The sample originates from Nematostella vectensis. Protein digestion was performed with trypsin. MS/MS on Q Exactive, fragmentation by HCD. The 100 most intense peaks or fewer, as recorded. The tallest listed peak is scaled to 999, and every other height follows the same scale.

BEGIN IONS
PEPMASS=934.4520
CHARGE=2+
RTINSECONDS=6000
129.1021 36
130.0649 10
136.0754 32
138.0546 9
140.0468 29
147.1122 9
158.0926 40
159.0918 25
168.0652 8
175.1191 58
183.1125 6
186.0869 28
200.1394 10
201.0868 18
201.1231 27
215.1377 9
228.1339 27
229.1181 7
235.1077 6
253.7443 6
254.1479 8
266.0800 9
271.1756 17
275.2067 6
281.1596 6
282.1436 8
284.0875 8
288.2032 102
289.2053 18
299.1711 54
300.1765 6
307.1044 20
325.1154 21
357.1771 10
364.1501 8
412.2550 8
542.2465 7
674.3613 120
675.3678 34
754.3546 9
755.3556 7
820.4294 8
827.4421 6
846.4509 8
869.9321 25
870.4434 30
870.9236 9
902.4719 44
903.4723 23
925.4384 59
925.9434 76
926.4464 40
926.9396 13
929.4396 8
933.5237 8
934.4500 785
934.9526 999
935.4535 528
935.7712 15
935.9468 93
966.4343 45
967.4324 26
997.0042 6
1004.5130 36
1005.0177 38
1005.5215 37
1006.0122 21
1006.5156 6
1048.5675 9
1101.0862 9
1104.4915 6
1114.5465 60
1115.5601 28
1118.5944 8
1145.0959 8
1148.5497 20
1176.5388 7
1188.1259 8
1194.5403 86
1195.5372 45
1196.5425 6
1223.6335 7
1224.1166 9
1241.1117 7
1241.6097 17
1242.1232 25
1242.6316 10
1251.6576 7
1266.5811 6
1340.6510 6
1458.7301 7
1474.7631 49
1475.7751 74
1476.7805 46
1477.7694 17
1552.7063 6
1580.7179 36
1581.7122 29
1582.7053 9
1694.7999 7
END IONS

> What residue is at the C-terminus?
Arginine [R].

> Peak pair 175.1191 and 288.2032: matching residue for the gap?
Observed 113.0841, residue mass 113.0841, matched to leucine or isoleucine (L/I).

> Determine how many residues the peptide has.
15 residues in total.

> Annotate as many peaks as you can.
- 175.12: y1
- 288.20: y2
- 674.36: y5
- 902.47: y7
- 1114.55: y9
- 869.93: y14(2+)
- 201.09: b2
- 364.15: b3
- 754.35: b6
- 966.43: b8
- 1194.54: b10
- 158.09: y1-17
- 271.18: y2-17
- 1340.65: y11-17
- 1176.54: b10-18
- 925.44: p-18(2+)
- 925.94: p-17(2+)
- 934.45: p(2+)
- 201.12: int DI-28
- 229.12: int DI
- 235.11: int AY
- 136.08: imm. Y
- 159.09: imm. W
- 289.21: y2 isotope
- 675.37: y5 isotope
- 755.36: b6 isotope
- 903.47: y7 isotope
- 926.45: p-17(2+) isotope
- 934.95: p(2+) isotope
- 935.45: p(2+) 2nd isotope
- 935.95: p(2+) 3rd isotope
- 967.43: b8 isotope
- 1195.54: b10 isotope
- 1196.54: b10 2nd isotope

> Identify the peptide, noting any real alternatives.
* EAYFSRPDIDAWELR (confidence 0.99)

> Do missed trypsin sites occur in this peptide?
No site was missed.

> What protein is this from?
Cytochrome c oxidase subunit 5A, mitochondrial (NEMVEDRAFT_v1g175253, A7SX99), residues 18 to 32.